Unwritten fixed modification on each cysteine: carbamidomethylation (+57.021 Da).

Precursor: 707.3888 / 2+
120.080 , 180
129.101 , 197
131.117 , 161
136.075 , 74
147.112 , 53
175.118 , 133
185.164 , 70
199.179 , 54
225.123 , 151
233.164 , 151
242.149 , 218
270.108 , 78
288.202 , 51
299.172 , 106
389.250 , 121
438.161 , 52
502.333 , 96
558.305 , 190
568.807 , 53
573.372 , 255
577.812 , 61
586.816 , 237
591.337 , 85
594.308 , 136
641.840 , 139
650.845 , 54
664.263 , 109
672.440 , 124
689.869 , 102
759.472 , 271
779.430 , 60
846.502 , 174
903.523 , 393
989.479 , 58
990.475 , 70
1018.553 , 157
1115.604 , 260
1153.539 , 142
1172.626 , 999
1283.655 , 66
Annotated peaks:
175.118: y1
225.123: b2-17
242.149: b2
270.108: GPD internal
288.202: y2
299.172: b3
389.250: y3
502.333: y4
558.305: y11^2
573.372: y5
577.812: y12-18^2
586.816: y12^2
641.840: y13-18^2
650.845: y13^2
672.440: y6
759.472: y7
846.502: y8
903.523: y9
1018.553: y10
1115.604: y11
1172.626: y12
1283.655: y13-17
Plausible peptides: {"LQGPDGSSVALTIR": "near certain, 99%"}
Formula: C60H104N18O21; Calculated monoisotopic mass: 1412.7623 Da; Precursor mass error: +0.5 ppm; Share of listed intensity explained: 71%; Backbone bonds with an ion: 13 of 13; From protein: C-terminal processing peptidase (KIW84_063777, A0A9D4WAY5); Protein positions: 256-269; Taxon: Pisum sativum; Observed mass: 1412.763 Da; Order taken from the database: none

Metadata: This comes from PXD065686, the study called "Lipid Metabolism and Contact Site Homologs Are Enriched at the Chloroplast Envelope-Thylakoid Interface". The specimen is from Lathyrus oleraceus. Enzymatic digestion was performed using trypsin. Run on Orbitrap Eclipse.